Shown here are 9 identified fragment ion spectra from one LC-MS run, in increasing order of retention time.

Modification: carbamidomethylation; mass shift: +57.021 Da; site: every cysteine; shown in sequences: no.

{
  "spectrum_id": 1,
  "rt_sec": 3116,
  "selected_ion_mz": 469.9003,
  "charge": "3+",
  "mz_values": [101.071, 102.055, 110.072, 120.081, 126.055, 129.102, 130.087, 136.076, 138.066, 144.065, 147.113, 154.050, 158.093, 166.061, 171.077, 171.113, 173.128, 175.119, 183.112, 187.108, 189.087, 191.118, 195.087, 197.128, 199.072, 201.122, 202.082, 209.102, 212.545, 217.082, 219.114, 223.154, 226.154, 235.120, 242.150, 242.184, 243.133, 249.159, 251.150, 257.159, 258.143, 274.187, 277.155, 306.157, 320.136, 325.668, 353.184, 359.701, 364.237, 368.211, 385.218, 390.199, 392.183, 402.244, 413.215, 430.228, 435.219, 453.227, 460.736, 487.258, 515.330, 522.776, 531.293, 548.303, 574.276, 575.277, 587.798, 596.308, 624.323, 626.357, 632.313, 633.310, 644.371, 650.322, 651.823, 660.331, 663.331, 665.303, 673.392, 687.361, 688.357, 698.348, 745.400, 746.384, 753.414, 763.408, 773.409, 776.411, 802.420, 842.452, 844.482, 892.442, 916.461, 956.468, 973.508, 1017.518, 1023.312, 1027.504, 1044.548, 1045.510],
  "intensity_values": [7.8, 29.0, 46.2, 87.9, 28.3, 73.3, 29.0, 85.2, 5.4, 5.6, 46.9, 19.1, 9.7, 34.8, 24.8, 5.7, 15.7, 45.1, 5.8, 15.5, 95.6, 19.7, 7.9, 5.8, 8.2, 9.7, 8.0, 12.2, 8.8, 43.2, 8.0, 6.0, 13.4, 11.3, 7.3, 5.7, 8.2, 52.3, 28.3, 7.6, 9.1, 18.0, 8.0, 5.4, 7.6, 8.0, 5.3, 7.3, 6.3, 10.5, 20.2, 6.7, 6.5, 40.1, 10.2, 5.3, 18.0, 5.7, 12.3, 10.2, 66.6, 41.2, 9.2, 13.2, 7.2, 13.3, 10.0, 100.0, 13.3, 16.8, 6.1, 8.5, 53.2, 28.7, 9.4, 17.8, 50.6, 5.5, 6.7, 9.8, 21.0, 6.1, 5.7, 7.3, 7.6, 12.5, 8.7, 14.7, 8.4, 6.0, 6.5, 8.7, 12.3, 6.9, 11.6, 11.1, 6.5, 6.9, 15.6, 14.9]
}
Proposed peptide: SEFANLRAENEK - 99%
Calculated mass: 1406.6790 Da
Species: Mus musculus
Neutral mass: 1406.679 Da
Order taken from the database: S1-E2, R7-E9, N10-E11
Ions assigned:
m/z 147.113: y1+ +K
m/z 390.199: y3+ +NE
m/z 746.384: y6+ +RAE
m/z 430.228: y7++ +L
m/z 973.508: y8+ +N
m/z 487.258: y8++
m/z 1044.548: y9+ +A
m/z 522.776: y9++
m/z 596.308: y10++ +F
m/z 217.082: b2+ +SE
m/z 129.102: y1-H2O+
m/z 130.087: y1-NH3+
m/z 258.143: y2-H2O+
m/z 956.468: y8-NH3+
m/z 1027.504: y9-NH3+
m/z 587.798: y10-NH3++
m/z 651.823: y11-H2O++
m/z 199.072: b2-H2O+
m/z 189.087: a2+
m/z 102.055: imm E
m/z 120.081: imm F
Likely co-fragmented peptide: KPHAESLELQVR/3 at m/z 469.60, with y1+ 175.119, b2+ 226.154, y2+ 274.187, y3+ 402.244, y4+ 515.330, y5+ 644.371, b6+ 650.322, b7+ 763.408

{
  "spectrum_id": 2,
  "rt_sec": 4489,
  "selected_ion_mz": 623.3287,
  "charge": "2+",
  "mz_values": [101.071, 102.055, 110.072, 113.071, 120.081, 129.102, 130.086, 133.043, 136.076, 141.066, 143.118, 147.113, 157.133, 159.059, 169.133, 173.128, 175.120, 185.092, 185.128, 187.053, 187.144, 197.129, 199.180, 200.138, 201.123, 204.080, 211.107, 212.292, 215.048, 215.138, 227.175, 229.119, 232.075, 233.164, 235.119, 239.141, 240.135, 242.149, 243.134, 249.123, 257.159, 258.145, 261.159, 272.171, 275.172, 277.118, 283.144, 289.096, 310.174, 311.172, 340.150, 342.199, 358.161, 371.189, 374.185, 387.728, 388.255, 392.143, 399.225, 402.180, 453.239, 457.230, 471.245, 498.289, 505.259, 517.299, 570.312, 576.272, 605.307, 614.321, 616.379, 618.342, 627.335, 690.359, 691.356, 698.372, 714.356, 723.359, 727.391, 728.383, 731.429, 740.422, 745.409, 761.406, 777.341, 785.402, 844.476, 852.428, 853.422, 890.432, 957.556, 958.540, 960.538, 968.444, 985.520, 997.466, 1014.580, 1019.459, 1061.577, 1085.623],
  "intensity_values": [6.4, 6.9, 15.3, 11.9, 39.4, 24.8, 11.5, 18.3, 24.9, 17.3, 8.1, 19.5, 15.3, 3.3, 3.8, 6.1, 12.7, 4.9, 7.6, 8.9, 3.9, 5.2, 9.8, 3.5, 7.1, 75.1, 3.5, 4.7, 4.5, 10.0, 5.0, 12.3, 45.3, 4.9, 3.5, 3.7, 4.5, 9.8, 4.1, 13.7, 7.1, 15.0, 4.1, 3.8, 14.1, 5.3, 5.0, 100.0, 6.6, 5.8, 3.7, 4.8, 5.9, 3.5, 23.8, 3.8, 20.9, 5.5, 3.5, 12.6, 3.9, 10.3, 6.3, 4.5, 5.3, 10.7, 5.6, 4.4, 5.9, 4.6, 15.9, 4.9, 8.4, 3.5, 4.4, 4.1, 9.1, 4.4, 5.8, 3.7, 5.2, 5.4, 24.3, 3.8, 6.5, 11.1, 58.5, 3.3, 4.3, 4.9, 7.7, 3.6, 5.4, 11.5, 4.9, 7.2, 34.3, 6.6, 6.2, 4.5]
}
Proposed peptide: CAGIVEVEIQK - 99%
Calculated mass: 1244.6435 Da
Species: Mus musculus
Neutral mass: 1244.643 Da
Order taken from the database: E6-V7
Ions assigned:
m/z 147.113: y1+ +K
m/z 275.172: y2+ +Q
m/z 388.255: y3+ +I
m/z 517.299: y4+ +E
m/z 745.409: y6+ +EV
m/z 844.476: y7+ +V
m/z 957.556: y8+ +I
m/z 1014.580: y9+ +G
m/z 1085.623: y10+ +A
m/z 232.075: b2+ +CA
m/z 289.096: b3+ +G
m/z 402.180: b4+ +I
m/z 129.102: y1-H2O+
m/z 130.086: y1-NH3+
m/z 257.159: y2-H2O+
m/z 258.145: y2-NH3+
m/z 727.391: y6-H2O+
m/z 728.383: y6-NH3+
m/z 133.043: a1+
m/z 204.080: a2+
m/z 374.185: a4+
m/z 614.321: parent-H2O++
m/z 201.123: internal VE-CO
m/z 211.107: internal VE-H2O
m/z 215.138: internal EI-CO
m/z 229.119: internal VE
m/z 242.149: internal IQ
m/z 243.134: internal EI
m/z 340.150: internal EVE-H2O
m/z 342.199: internal IVE
m/z 358.161: internal EVE
m/z 371.189: internal EIQ
m/z 399.225: internal GIVE
m/z 457.230: internal VEVE
m/z 471.245: internal EVEI
m/z 101.071: imm Q
m/z 102.055: imm E

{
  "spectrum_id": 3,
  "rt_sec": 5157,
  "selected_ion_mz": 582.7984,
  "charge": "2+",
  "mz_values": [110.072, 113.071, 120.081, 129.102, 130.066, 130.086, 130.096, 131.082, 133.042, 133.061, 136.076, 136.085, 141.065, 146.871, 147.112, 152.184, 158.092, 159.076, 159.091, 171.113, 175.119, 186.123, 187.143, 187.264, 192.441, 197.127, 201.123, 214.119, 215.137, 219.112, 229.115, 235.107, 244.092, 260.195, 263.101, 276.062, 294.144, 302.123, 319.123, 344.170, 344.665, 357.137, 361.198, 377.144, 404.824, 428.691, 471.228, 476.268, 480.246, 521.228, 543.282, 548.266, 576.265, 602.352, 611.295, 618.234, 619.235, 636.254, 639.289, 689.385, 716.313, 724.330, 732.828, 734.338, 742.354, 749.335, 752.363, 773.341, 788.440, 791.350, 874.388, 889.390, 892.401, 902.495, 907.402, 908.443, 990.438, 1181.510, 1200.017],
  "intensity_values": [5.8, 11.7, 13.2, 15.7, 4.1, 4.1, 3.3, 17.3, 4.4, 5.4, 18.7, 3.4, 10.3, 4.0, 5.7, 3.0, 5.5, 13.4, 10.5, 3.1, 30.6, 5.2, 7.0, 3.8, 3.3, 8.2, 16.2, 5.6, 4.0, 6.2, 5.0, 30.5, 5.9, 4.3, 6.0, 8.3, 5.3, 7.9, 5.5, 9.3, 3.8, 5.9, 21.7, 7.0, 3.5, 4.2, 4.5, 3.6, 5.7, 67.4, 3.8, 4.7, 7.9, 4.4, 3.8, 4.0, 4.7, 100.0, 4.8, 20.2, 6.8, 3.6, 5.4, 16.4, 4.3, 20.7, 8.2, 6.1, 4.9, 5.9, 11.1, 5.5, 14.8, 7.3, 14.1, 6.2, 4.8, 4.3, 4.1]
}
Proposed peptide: DFNVSVNEIK - 90%
Calculated mass: 1163.5823 Da
Neutral mass: 1163.582 Da
Order taken from the database: D1-F2, V6-E8
Ions assigned:
m/z 147.112: y1+ +K
m/z 260.195: y2+ +I
m/z 602.352: y5+ +VNE
m/z 689.385: y6+ +S
m/z 788.440: y7+ +V
m/z 902.495: y8+ +N
m/z 263.101: b2+ +DF
m/z 377.144: b3+ +N
m/z 129.102: y1-H2O+
m/z 130.086: y1-NH3+
m/z 235.107: a2+
m/z 120.081: imm F

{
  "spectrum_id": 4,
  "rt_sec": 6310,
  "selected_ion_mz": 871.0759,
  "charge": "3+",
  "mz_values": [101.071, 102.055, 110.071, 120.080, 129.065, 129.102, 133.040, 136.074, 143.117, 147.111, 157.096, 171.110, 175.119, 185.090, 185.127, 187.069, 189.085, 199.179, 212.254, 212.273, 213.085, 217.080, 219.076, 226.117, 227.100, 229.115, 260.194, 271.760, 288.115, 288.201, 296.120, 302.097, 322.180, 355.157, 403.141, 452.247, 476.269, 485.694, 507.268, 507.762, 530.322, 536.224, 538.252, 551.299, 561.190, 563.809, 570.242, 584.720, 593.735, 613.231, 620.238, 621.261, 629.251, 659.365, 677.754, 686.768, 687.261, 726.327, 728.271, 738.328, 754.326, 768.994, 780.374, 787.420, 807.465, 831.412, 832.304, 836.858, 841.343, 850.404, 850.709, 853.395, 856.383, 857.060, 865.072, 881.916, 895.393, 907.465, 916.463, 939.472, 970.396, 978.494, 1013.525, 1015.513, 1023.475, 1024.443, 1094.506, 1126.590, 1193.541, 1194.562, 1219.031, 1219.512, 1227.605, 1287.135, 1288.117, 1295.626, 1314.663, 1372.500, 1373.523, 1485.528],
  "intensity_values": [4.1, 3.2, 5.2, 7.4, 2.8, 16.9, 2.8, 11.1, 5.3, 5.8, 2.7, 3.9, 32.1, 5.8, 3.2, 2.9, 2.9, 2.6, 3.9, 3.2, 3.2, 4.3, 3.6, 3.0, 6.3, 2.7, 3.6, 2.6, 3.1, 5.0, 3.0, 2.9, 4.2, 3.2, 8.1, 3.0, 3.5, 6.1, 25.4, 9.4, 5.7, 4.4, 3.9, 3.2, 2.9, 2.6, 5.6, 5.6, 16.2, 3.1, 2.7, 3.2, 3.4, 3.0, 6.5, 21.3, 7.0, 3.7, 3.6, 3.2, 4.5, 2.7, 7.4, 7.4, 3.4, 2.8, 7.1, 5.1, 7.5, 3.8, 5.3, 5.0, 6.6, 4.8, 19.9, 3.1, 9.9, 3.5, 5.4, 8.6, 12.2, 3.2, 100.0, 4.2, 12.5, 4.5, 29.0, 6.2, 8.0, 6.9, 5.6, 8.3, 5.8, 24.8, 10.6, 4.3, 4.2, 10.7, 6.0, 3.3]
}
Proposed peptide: M(ox)AEQHDLETDADLLPEQEEIIR - 99%
Calculated mass: 2610.2119 Da
Species: Mus musculus
Neutral mass: 2610.206 Da
Order taken from the database: M1-A2, E3-H5, E19-I20
Ions assigned:
m/z 175.119: y1+ +R
m/z 288.201: y2+ +I
m/z 530.322: y4+ +EI
m/z 659.365: y5+ +E
m/z 787.420: y6+ +Q
m/z 916.463: y7+ +E
m/z 1013.525: y8+ +P
m/z 507.268: y8++
m/z 1126.590: y9+ +L
m/z 563.809: y9++
m/z 219.076: b2+ +M(ox)A
m/z 613.231: b5+ +EQH
m/z 728.271: b6+ +D
m/z 841.343: b7+ +L
m/z 970.396: b8+ +E
m/z 485.694: b8++
m/z 536.224: b9++ +T
m/z 593.735: b10++ +D
m/z 629.251: b11++ +A
m/z 1372.500: b12+ +D
m/z 686.768: b12++
m/z 1219.031: b21++
m/z 584.720: b10-H2O++
m/z 620.238: b11-H2O++
m/z 677.754: b12-H2O++
m/z 865.072: parent-H2O+++
m/z 187.069: internal DA
m/z 189.085: internal TD-CO
m/z 217.080: internal TD
m/z 227.100: internal PE
m/z 229.115: internal DL
m/z 288.115: internal TDA
m/z 302.097: internal DAD
m/z 355.157: internal PEQ
m/z 403.141: internal TDAD
m/z 726.327: internal PEQEEI
m/z 101.071: imm Q
m/z 102.055: imm E
m/z 110.071: imm H

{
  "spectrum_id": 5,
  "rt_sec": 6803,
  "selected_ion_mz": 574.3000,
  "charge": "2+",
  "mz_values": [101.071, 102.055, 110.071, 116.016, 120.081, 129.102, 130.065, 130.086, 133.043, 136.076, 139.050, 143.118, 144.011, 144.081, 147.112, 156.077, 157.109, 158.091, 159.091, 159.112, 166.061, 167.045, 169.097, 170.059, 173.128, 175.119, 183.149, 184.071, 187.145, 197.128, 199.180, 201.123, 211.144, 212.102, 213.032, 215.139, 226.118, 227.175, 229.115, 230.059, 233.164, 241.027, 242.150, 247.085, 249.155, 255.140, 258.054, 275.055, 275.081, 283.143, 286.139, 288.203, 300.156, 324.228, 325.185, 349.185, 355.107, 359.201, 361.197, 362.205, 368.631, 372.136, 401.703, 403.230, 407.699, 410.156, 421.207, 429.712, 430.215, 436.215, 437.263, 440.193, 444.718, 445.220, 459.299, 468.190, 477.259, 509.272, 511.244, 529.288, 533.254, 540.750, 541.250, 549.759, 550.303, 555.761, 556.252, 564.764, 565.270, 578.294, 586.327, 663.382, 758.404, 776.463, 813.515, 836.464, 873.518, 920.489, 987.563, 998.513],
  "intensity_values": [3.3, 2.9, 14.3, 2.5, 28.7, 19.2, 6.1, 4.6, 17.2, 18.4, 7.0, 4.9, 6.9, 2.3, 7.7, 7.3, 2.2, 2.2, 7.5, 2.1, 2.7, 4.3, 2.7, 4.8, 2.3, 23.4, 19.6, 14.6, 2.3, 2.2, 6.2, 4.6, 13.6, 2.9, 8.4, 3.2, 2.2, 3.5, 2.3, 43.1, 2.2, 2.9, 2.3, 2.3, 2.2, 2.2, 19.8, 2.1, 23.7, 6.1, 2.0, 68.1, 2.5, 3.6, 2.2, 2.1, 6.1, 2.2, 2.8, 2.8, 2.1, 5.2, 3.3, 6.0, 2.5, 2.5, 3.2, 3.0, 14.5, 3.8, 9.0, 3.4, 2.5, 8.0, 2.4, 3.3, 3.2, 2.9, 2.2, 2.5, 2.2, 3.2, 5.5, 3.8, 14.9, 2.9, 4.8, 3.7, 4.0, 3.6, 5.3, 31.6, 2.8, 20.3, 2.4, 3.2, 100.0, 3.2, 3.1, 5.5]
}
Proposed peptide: CNPLLFDLR - 99%
Calculated mass: 1146.5856 Da
Species: Mus musculus
Neutral mass: 1146.585 Da
Order taken from the database: none
Ions assigned:
m/z 175.119: y1+ +R
m/z 288.203: y2+ +L
m/z 403.230: y3+ +D
m/z 550.303: y4+ +F
m/z 663.382: y5+ +L
m/z 776.463: y6+ +L
m/z 873.518: y7+ +P
m/z 437.263: y7++
m/z 987.563: y8+ +N
m/z 275.081: b2+ +CN
m/z 372.136: b3+ +P
m/z 157.109: y1-H2O+
m/z 158.091: y1-NH3+
m/z 258.054: b2-NH3+
m/z 355.107: b3-NH3+
m/z 468.190: b4-NH3+
m/z 133.043: a1+
m/z 247.085: a2+
m/z 183.149: internal PL-CO
m/z 199.180: internal LL-CO
m/z 211.144: internal PL
m/z 212.102: internal NP
m/z 227.175: internal LL
m/z 324.228: internal PLL
m/z 325.185: internal NPL
m/z 586.327: internal PLLFD
m/z 120.081: imm F

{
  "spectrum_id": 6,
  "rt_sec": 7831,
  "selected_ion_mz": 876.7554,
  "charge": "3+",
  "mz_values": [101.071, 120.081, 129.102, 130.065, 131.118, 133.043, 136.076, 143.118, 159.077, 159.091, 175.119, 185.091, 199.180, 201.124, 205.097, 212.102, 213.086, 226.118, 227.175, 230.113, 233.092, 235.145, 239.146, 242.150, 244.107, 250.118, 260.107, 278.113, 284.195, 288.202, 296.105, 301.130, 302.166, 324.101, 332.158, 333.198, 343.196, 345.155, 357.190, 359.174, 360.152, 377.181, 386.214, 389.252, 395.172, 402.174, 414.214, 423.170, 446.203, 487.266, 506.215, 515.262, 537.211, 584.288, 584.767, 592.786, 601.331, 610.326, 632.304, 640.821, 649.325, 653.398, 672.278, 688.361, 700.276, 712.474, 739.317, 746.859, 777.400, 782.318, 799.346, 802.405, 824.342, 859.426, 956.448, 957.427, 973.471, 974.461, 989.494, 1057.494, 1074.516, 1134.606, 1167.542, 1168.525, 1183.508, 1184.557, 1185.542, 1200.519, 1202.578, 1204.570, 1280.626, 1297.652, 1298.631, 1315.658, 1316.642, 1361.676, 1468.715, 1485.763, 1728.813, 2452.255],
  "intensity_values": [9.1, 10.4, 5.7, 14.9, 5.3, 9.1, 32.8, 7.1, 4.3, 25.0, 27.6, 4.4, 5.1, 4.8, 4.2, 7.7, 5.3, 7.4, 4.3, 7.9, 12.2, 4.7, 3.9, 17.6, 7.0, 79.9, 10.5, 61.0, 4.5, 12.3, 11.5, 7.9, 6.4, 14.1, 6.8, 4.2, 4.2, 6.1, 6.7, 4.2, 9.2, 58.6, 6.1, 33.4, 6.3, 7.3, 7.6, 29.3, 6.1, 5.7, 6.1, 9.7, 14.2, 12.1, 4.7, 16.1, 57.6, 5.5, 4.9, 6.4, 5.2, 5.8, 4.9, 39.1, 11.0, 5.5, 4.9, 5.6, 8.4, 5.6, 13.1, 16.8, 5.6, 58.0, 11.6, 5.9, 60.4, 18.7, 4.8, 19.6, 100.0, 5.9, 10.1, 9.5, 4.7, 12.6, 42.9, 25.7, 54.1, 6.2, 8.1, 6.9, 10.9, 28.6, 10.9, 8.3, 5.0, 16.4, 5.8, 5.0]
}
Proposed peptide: NYVCYVTGWGLLQTNGNSPDTLR - 99%
Calculated mass: 2627.2438 Da
Species: Mus musculus
Neutral mass: 2627.244 Da
Order taken from the database: N1-Y2, T7-W9, P19-D20
Ions assigned:
m/z 175.119: y1+ +R
m/z 288.202: y2+ +L
m/z 389.252: y3+ +T
m/z 601.331: y5+ +PD
m/z 688.361: y6+ +S
m/z 802.405: y7+ +N
m/z 859.426: y8+ +G
m/z 973.471: y9+ +N
m/z 1074.516: y10+ +T
m/z 1202.578: y11+ +Q
m/z 1315.658: y12+ +L
m/z 1485.763: y14+ +GL
m/z 278.113: b2+ +NY
m/z 377.181: b3+ +V
m/z 537.211: b4+ +C
m/z 700.276: b5+ +Y
m/z 799.346: b6+ +V
m/z 1200.519: b10+
m/z 956.448: y9-NH3+
m/z 1057.494: y10-NH3+
m/z 1184.557: y11-H2O+
m/z 1185.542: y11-NH3+
m/z 592.786: y11-H2O++
m/z 1297.652: y12-H2O+
m/z 1298.631: y12-NH3+
m/z 649.325: y12-H2O++
m/z 260.107: b2-H2O+
m/z 359.174: b3-H2O+
m/z 360.152: b3-NH3+
m/z 782.318: b6-NH3+
m/z 250.118: a2+
m/z 672.278: a5+
m/z 159.077: internal TG
m/z 185.091: internal SP
m/z 199.180: internal LL-CO
m/z 201.124: internal VT
m/z 212.102: internal QT-H2O
m/z 213.086: internal PD
m/z 227.175: internal LL
m/z 230.113: internal QT
m/z 242.150: internal LQ
m/z 244.107: internal GW
m/z 284.195: internal GLL
m/z 296.105: internal CY-CO
m/z 301.130: internal GWG
m/z 324.101: internal CY
m/z 343.196: internal LQT
m/z 345.155: internal TGW
m/z 357.190: internal WGL
m/z 402.174: internal TGWG
m/z 414.214: internal GWGL
m/z 423.170: internal YVC
m/z 101.071: imm Q
m/z 133.043: imm C(cam)
m/z 136.076: imm Y
m/z 159.091: imm W

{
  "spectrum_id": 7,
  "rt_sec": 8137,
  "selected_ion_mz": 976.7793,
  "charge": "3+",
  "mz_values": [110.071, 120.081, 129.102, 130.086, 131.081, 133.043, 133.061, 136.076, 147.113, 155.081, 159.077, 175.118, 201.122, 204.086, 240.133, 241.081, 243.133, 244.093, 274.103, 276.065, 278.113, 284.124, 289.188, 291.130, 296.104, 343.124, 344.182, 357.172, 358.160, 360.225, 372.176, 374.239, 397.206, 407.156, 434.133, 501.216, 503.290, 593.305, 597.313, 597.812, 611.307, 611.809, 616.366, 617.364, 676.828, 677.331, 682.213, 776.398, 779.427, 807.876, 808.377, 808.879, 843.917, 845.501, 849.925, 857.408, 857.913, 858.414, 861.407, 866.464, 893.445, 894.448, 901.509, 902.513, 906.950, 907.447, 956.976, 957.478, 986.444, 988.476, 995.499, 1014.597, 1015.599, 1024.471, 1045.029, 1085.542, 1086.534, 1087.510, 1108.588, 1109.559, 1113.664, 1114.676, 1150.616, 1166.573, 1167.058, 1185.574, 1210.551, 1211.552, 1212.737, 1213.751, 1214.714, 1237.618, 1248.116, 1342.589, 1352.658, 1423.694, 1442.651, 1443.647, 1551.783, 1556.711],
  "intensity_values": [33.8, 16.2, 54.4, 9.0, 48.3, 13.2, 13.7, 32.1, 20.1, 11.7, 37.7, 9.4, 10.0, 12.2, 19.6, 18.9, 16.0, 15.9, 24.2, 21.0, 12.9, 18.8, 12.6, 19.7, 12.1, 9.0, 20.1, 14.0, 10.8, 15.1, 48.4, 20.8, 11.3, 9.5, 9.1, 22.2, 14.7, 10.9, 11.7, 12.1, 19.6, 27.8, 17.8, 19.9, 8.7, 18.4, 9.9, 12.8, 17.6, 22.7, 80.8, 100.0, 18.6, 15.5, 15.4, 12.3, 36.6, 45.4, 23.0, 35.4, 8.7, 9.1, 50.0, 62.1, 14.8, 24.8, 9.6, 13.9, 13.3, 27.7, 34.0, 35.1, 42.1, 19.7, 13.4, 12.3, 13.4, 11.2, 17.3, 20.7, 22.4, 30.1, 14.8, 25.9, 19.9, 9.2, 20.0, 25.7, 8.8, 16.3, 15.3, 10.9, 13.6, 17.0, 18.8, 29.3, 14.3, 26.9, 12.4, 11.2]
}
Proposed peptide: SADCYNEIYNFKADEIESYLENLK - 99%
Calculated mass: 2927.3171 Da
Species: Mus musculus
Neutral mass: 2927.316 Da
Order taken from the database: S1-A2, N22-L23
Ions assigned:
m/z 147.113: y1+ +K
m/z 374.239: y3+ +NL
m/z 503.290: y4+ +E
m/z 616.366: y5+ +L
m/z 779.427: y6+ +Y
m/z 866.464: y7+ +S
m/z 995.499: y8+ +E
m/z 1108.588: y9+ +I
m/z 1237.618: y10+ +E
m/z 1352.658: y11+ +D
m/z 676.828: y11++
m/z 1423.694: y12+ +A
m/z 1551.783: y13+ +K
m/z 776.398: y13++
m/z 849.925: y14++ +F
m/z 906.950: y15++ +N
m/z 988.476: y16++ +Y
m/z 1045.029: y17++ +I
m/z 1109.559: y18++ +E
m/z 1166.573: y19++ +N
m/z 1248.116: y20++ +Y
m/z 159.077: b2+ +SA
m/z 274.103: b3+ +D
m/z 434.133: b4+ +C
m/z 129.102: y1-H2O+
m/z 130.086: y1-NH3+
m/z 131.081: a2+
m/z 358.160: internal DEI
m/z 372.176: internal EIE
m/z 407.156: internal YNE
m/z 120.081: imm F
m/z 133.043: imm C(cam)
m/z 136.076: imm Y
m/z 907.447: y15++ iso1

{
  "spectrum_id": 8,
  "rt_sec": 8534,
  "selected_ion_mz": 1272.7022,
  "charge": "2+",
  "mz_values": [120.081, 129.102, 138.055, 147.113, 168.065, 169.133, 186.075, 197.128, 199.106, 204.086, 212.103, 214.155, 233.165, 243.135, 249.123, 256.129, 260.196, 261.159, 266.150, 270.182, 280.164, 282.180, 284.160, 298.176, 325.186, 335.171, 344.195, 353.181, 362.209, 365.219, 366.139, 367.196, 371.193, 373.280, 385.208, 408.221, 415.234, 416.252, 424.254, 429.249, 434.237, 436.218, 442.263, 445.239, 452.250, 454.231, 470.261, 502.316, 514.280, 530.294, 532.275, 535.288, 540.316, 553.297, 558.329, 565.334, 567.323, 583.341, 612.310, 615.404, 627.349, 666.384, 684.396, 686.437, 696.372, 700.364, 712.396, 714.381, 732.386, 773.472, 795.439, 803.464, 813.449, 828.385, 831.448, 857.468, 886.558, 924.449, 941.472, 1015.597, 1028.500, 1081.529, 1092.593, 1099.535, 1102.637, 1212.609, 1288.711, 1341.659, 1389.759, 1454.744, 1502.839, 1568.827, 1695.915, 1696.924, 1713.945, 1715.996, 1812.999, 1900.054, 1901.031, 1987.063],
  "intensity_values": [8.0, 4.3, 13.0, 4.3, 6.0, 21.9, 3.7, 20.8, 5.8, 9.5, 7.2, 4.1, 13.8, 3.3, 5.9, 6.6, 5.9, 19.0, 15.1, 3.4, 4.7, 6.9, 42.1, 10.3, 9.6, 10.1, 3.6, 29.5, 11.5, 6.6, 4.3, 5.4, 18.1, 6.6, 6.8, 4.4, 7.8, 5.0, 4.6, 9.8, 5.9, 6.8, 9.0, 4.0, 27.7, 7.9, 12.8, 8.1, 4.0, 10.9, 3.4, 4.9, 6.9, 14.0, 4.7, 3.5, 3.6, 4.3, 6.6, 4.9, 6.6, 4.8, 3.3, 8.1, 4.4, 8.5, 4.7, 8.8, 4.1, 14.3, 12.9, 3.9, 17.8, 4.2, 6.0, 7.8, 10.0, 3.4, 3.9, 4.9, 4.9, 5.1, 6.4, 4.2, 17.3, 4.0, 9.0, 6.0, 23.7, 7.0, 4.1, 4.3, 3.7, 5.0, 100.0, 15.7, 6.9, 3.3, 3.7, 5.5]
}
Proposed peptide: LFTPVSSVPNITWSELSALELLK - 99%
Calculated mass: 2543.3887 Da
Species: Mus musculus
Neutral mass: 2543.390 Da
Order taken from the database: L1-F2, P4-V5, P9-N10
Ions assigned:
m/z 147.113: y1+ +K
m/z 260.196: y2+ +L
m/z 373.280: y3+ +L
m/z 502.316: y4+ +E
m/z 615.404: y5+ +L
m/z 686.437: y6+ +A
m/z 773.472: y7+ +S
m/z 886.558: y8+ +L
m/z 1015.597: y9+ +E
m/z 1102.637: y10+ +S
m/z 1288.711: y11+ +W
m/z 1389.759: y12+ +T
m/z 1502.839: y13+ +I
m/z 1713.945: y15+ +PN
m/z 857.468: y15++
m/z 1812.999: y16+ +V
m/z 1900.054: y17+ +S
m/z 1987.063: y18+ +S
m/z 261.159: b2+ +LF
m/z 362.209: b3+ +T
m/z 558.329: b5+ +PV
m/z 732.386: b7+ +SS
m/z 831.448: b8+ +V
m/z 129.102: y1-H2O+
m/z 1695.915: y15-H2O+
m/z 1696.924: y15-NH3+
m/z 344.195: b3-H2O+
m/z 540.316: b5-H2O+
m/z 627.349: b6-H2O+
m/z 714.381: b7-H2O+
m/z 813.449: b8-H2O+
m/z 233.165: a2+
m/z 803.464: a8+
m/z 266.150: internal PVS-H2O
m/z 280.164: internal TPV-H2O
m/z 284.160: internal PVS
m/z 298.176: internal TPV
m/z 325.186: internal PNI
m/z 371.193: internal PVSS
m/z 385.208: internal TPVS
m/z 424.254: internal VPNI
m/z 470.261: internal PVSSV
m/z 612.310: internal PNITW
m/z 120.081: imm F

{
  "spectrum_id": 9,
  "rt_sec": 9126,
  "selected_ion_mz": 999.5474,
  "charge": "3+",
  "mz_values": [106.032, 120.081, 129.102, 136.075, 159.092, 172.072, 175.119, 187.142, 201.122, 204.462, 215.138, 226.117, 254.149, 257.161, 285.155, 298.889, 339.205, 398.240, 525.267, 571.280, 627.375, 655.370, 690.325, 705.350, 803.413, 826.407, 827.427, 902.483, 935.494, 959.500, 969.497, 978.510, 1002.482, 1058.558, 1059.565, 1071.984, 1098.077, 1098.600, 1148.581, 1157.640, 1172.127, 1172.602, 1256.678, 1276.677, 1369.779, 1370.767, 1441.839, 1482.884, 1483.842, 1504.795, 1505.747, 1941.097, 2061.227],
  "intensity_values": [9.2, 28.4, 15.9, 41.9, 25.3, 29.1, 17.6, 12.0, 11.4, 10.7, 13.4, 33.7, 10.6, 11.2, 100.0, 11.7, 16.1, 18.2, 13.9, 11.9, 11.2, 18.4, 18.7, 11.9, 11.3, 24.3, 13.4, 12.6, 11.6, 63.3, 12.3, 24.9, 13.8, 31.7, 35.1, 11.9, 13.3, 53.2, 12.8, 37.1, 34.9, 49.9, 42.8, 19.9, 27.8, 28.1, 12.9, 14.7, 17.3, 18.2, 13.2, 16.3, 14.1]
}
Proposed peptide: NGIITGVFPASPSSWLIVVVGVISSMHTK - 90%
Calculated mass: 2995.6205 Da
Species: Mus musculus
Neutral mass: 2995.620 Da
Order taken from the database: N1-G2, T5-V7, P9-W15, I17-V18, S24-K29
Ions assigned:
m/z 690.325: y6+
m/z 803.413: y7+ +I
m/z 902.483: y8+ +V
m/z 959.500: y9+ +G
m/z 1058.558: y10+ +V
m/z 1157.640: y11+ +V
m/z 1369.779: y13+ +IV
m/z 1482.884: y14+ +L
m/z 1098.077: y21++
m/z 172.072: b2+ +NG
m/z 285.155: b3+ +I
m/z 398.240: b4+ +I
m/z 655.370: b7+ +TGV
m/z 129.102: y1-H2O+
m/z 257.161: a3+
m/z 120.081: imm F
m/z 159.092: imm W
m/z 1059.565: y10+ iso1

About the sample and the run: Sample: Mus musculus. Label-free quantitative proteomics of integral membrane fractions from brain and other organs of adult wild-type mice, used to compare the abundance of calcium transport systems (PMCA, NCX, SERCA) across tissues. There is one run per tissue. Experimental condition: genotype: wild type; material: spleen; extract: integral membrane fraction (carbonate-extracted); time: adult. Proteolytic enzyme: trypsin.